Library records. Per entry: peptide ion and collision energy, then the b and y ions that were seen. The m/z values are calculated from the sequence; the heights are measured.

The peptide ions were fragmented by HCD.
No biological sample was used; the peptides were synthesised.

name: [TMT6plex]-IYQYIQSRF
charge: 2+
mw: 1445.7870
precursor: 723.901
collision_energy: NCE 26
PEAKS
m=166.086 i=1 <y1+>
m=343.254 i=19 <b1+>
m=409.219 i=3 <y3+>
m=506.318 i=5 <b2+>
m=537.278 i=3 <y4+>
m=634.376 i=7 <b3+>
m=641.361 i=25 <b8++>
m=650.362 i=100 <y5+>
m=797.440 i=13 <b4+>
m=813.425 i=7 <y6+>
m=910.524 i=17 <b5+>
m=941.484 i=9 <y7+>
m=1038.582 i=9 <b6+>
m=1104.547 i=33 <y8+>
m=1125.614 i=4 <b7+>

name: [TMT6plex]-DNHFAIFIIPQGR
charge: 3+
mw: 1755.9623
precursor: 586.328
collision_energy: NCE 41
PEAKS
m=175.119 i=16 <y1+>
m=229.130 i=4 <y4++>
m=232.140 i=6 <y2+>
m=298.653 i=84 <b3++>
m=345.197 i=16 <b1+>
m=360.199 i=4 <y3+>
m=372.187 i=59 <b4++>
m=407.706 i=79 <b5++>
m=457.252 i=60 <y4+>
m=459.240 i=65 <b2+>
m=464.248 i=12 <b6++>
m=472.290 i=7 <y8++>
m=537.782 i=1 <b7++>
m=570.336 i=25 <y5+>
m=596.299 i=100 <b3+>
m=683.420 i=27 <y6+>
m=743.367 i=10 <b4+>
m=814.405 i=11 <b5+>
m=830.488 i=39 <y7+>
m=927.489 i=4 <b6+>
m=943.572 i=15 <y8+>
m=1014.609 i=20 <y9+>
m=1074.557 i=1 <b7+>
m=1161.678 i=2 <y10+>

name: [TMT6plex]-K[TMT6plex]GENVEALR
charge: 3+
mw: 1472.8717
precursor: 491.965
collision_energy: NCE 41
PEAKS
m=175.119 i=100 <y1+>
m=288.203 i=6 <y2+>
m=294.218 i=5 <b1++>
m=322.728 i=3 <b2++>
m=359.240 i=31 <y3+>
m=387.250 i=20 <b3++>
m=444.271 i=67 <b4++>
m=488.283 i=11 <y4+>
m=493.805 i=44 <b5++>
m=558.327 i=84 <b6++>
m=587.351 i=8 <y5+>
m=593.845 i=23 <b7++>
m=701.394 i=14 <y6+>
m=887.458 i=17 <y8+>

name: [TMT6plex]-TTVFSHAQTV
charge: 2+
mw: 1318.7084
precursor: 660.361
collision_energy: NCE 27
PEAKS
m=110.071 i=3 <H immonium>
m=118.086 i=1 <y1+>
m=219.134 i=3 <y2+>
m=331.218 i=2 <b1+>
m=347.193 i=8 <y3+>
m=418.230 i=2 <y4+>
m=451.750 i=22 <b6++>
m=487.269 i=33 <b7++>
m=531.334 i=4 <b3+>
m=551.298 i=100 <b8++>
m=555.289 i=4 <y5+>
m=601.822 i=52 <b9++>
m=678.402 i=6 <b4+>
m=765.434 i=10 <b5+>
m=789.389 i=1 <y7+>
m=902.493 i=10 <b6+>
m=973.530 i=10 <b7+>

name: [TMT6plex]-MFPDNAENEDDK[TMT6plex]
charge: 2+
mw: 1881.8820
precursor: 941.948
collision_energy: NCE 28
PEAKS
m=361.211 i=70 <b1+>
m=376.276 i=90 <y1+>
m=491.303 i=50 <y2+>
m=508.279 i=100 <b2+>
m=606.330 i=10 <y3+>
m=720.359 i=50 <b4+>
m=761.847 i=20 <y11++>
m=849.415 i=20 <y5+>
m=1163.538 i=30 <y8+>
m=1375.617 i=30 <y10+>
m=1392.594 i=10 <b10+>
m=1507.621 i=10 <b11+>

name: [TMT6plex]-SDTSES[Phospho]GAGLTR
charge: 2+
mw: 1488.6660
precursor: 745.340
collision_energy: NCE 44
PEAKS
m=175.119 i=100 <y1+>
m=276.167 i=10 <y2+>
m=317.202 i=24 <b1+>
m=432.229 i=56 <b2+>
m=446.272 i=5 <y4+>
m=533.277 i=18 <b3+>
m=574.331 i=12 <y6+>
m=620.309 i=13 <b4+>
m=749.352 i=8 <b5+>

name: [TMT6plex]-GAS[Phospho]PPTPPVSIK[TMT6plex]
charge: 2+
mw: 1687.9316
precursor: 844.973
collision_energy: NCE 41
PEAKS
m=287.192 i=90 <b1+>
m=358.229 i=55 <b2+>
m=376.276 i=100 <y1+>
m=435.287 i=9 <y6++>
m=489.360 i=28 <y2+>
m=576.392 i=52 <y3+>
m=675.460 i=7 <y4+>
m=772.513 i=23 <y5+>
m=869.566 i=52 <y6+>
m=970.613 i=3 <y7+>
m=1067.666 i=3 <y8+>
m=1164.719 i=5 <y9+>

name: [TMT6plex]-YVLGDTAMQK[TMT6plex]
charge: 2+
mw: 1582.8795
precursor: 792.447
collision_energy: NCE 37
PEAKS
m=376.276 i=100 <y1+>
m=393.234 i=87 <b1+>
m=492.302 i=63 <b2+>
m=504.334 i=26 <y2+>
m=605.386 i=22 <b3+>
m=635.375 i=21 <y3+>
m=662.407 i=10 <b4+>
m=706.412 i=12 <y4+>
m=777.434 i=43 <b5+>
m=807.460 i=29 <y5+>
m=878.482 i=19 <b6+>
m=922.487 i=10 <y6+>
m=949.519 i=19 <b7+>
m=979.508 i=23 <y7+>
m=1080.560 i=9 <b8+>
m=1092.592 i=23 <y8+>
m=1191.661 i=19 <y9+>
m=1208.618 i=15 <b9+>

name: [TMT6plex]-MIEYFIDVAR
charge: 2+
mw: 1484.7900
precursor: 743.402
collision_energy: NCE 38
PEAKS
m=175.119 i=57 <y1+>
m=246.156 i=7 <y2+>
m=345.224 i=100 <y3+>
m=361.211 i=47 <b1+>
m=460.251 i=6 <y4+>
m=474.295 i=19 <b2+>
m=573.336 i=3 <y5+>
m=603.337 i=36 <b3+>
m=720.404 i=8 <y6+>
m=766.401 i=38 <b4+>
m=883.467 i=17 <y7+>
m=913.469 i=30 <b5+>
m=1012.510 i=11 <y8+>
m=1026.553 i=5 <b6+>
m=1125.594 i=14 <y9+>
m=1141.580 i=31 <b7+>
m=1240.649 i=2 <b8+>

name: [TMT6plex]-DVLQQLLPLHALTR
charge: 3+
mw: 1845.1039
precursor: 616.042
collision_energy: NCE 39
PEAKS
m=175.119 i=9 <y1+>
m=276.167 i=2 <y2+>
m=299.177 i=20 <y5++>
m=345.197 i=5 <b1+>
m=355.719 i=4 <y6++>
m=389.251 i=5 <y3+>
m=404.245 i=18 <y7++>
m=444.266 i=33 <b2+>
m=460.288 i=14 <y4+>
m=460.787 i=3 <y8++>
m=557.350 i=54 <b3+>
m=597.347 i=19 <y5+>
m=685.408 i=41 <b4+>
m=710.431 i=7 <y6+>
m=807.484 i=100 <y7+>
m=813.467 i=53 <b5+>
m=920.568 i=13 <y8+>
m=926.551 i=16 <b6+>
m=1033.652 i=4 <y9+>
m=1039.635 i=4 <b7+>
m=1161.710 i=1 <y10+>

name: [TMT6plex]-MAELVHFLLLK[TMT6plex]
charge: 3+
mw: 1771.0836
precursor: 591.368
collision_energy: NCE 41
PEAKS
m=361.211 i=9 <b1+>
m=376.276 i=50 <y1+>
m=432.248 i=10 <b2+>
m=455.755 i=35 <b6++>
m=489.360 i=49 <y2+>
m=500.331 i=1 <y6++>
m=529.289 i=7 <b7++>
m=561.290 i=74 <b3+>
m=585.831 i=2 <b8++>
m=602.444 i=40 <y3+>
m=674.374 i=100 <b4+>
m=715.528 i=33 <y4+>
m=773.443 i=97 <b5+>
m=862.596 i=18 <y5+>
m=910.502 i=2 <b6+>
m=999.655 i=2 <y6+>